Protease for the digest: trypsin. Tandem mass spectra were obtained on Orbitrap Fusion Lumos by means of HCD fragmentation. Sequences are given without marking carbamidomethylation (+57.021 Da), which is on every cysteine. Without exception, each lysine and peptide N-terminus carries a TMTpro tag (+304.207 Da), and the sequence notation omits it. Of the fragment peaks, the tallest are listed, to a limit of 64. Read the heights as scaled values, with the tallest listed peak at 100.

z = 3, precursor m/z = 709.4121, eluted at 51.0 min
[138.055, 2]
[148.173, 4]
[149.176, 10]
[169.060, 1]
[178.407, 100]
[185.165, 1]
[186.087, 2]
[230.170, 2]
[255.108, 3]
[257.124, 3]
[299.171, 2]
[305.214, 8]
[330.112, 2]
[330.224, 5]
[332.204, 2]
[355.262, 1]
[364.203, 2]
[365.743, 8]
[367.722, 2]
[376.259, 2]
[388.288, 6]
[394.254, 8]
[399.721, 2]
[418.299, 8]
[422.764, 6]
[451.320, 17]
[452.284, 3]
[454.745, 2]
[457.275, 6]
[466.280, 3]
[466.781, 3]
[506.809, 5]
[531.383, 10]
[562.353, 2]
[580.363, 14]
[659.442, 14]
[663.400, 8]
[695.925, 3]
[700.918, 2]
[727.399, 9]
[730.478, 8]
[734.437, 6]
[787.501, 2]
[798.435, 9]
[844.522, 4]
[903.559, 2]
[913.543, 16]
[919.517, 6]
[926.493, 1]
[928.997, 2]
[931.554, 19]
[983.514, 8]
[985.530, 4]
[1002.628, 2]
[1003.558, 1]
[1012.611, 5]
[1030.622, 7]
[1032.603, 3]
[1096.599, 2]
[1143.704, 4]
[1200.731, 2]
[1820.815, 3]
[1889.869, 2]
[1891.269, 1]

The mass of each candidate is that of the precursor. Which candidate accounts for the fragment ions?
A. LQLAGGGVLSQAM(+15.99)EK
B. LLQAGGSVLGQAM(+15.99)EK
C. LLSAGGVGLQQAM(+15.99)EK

B: LLQAGGSVLGQAM(+15.99)EK. b and y ions matched: 13 for A, 19 for B and 10 for C.

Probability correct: 99%
Assignments:
186.087	internal-GQ
257.124	internal-QAG
299.171	internal-LGQ
305.214	cleaved tag
332.204	y3-CH4SO++
364.203	y3++
367.722	y4-CH4SO++
399.721	y4++
418.299	b1
451.320	y1
454.745	y5-H2O++
531.383	b2
562.353	y2-H2O
580.363	y2
659.442	b3
663.400	y3-CH4SO
727.399	y3
730.478	b4
734.437	y4-CH4SO
787.501	b5
798.435	y4
844.522	b6
903.559	a7
913.543	b7-H2O
919.517	y6-CH4SO
926.493	y5
931.554	b7
983.514	y6
1002.628	a8
1012.611	b8-H2O
1030.622	b8
1032.603	y7-CH4SO
1096.599	y7
1143.704	b9
1200.731	b10